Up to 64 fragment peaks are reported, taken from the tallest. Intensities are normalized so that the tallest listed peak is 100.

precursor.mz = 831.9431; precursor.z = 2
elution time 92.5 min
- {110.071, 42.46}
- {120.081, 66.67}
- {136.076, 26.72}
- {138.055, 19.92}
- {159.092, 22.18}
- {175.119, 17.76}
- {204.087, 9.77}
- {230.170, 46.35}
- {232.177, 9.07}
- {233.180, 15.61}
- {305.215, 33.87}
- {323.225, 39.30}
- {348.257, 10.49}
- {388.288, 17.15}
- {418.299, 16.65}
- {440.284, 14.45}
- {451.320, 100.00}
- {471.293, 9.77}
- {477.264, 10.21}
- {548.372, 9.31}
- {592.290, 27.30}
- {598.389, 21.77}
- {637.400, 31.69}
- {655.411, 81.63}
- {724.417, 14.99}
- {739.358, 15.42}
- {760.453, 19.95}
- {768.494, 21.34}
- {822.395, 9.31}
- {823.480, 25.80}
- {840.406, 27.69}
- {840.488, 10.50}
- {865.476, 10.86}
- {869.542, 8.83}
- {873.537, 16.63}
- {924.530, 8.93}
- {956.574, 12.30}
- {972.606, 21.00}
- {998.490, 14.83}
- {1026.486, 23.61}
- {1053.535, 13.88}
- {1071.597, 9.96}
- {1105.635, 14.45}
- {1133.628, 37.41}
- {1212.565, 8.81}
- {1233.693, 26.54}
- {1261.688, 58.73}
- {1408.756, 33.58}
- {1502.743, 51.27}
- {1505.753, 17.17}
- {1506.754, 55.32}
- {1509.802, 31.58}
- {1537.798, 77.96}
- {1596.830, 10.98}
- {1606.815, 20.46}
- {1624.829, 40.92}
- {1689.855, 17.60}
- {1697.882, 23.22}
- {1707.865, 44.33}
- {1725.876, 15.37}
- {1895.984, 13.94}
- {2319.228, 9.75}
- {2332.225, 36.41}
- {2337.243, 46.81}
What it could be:
- [+304.2071]-GDDFTWWK[+304.2071], probability 99%
Molecular formula: C67[13C]14H113N13[15N]4O20 | Theoretical neutral mass: 1661.8699 Da | Backbone bonds with an ion: 6 of 7 | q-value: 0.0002 | Protein: AFG3 (ATPase family gene 3)-like 1 (Afg3l1, A0A8I6GMC1) | Protein positions: 136-143 | Protein's organism: Rattus norvegicus | Neutral mass: 1661.872 Da | Residues the ladder does not order: G1-D2
Peaks accounted for:
- {110.071, 42.46} (unknown)
- {120.081, 66.67} (imm. F)
- {136.076, 26.72} (unknown)
- {138.055, 19.92} (unknown)
- {159.092, 22.18} (imm. W)
- {175.119, 17.76} (unknown)
- {204.087, 9.77} (unknown)
- {230.170, 46.35} (unknown)
- {232.177, 9.07} (unknown)
- {233.180, 15.61} (unknown)
- {305.215, 33.87} (tag ion)
- {323.225, 39.30} (unknown)
- {348.257, 10.49} (unknown)
- {388.288, 17.15} (unknown)
- {418.299, 16.65} (unknown)
- {440.284, 14.45} (unknown)
- {451.320, 100.00} (y1)
- {471.293, 9.77} (unknown)
- {477.264, 10.21} (b2)
- {548.372, 9.31} (unknown)
- {592.290, 27.30} (b3)
- {598.389, 21.77} (unknown)
- {637.400, 31.69} (y2)
- {655.411, 81.63} (unknown)
- {724.417, 14.99} (unknown)
- {739.358, 15.42} (b4)
- {760.453, 19.95} (unknown)
- {768.494, 21.34} (unknown)
- {822.395, 9.31} (b5-H2O)
- {823.480, 25.80} (y3)
- {840.406, 27.69} (b5)
- {840.488, 10.50} (unknown)
- {865.476, 10.86} (unknown)
- {869.542, 8.83} (unknown)
- {873.537, 16.63} (unknown)
- {924.530, 8.93} (y4)
- {956.574, 12.30} (unknown)
- {972.606, 21.00} (unknown)
- {998.490, 14.83} (a6)
- {1026.486, 23.61} (b6)
- {1053.535, 13.88} (unknown)
- {1071.597, 9.96} (y5)
- {1105.635, 14.45} (unknown)
- {1133.628, 37.41} (unknown)
- {1212.565, 8.81} (b7)
- {1233.693, 26.54} (unknown)
- {1261.688, 58.73} (unknown)
- {1408.756, 33.58} (unknown)
- {1502.743, 51.27} (unknown)
- {1505.753, 17.17} (unknown)
- {1506.754, 55.32} (unknown)
- {1509.802, 31.58} (unknown)
- {1537.798, 77.96} (unknown)
- {1596.830, 10.98} (unknown)
- {1606.815, 20.46} (unknown)
- {1624.829, 40.92} (unknown)
- {1689.855, 17.60} (unknown)
- {1697.882, 23.22} (unknown)
- {1707.865, 44.33} (unknown)
- {1725.876, 15.37} (unknown)
- {1895.984, 13.94} (unknown)
- {2319.228, 9.75} (unknown)
- {2332.225, 36.41} (unknown)
- {2337.243, 46.81} (unknown)

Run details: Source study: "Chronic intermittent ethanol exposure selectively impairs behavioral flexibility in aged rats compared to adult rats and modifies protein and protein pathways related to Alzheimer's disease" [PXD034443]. The sample material stems from Rattus norvegicus. Conditions of this sample: material: hippocampus; time: young adult (8 weeks old at start); tmt mix: ethanol gavage and water gavage rats; fraction: 6. The proteins were cleaved with trypsin. Measurements were performed with Q Exactive HF as the instrument.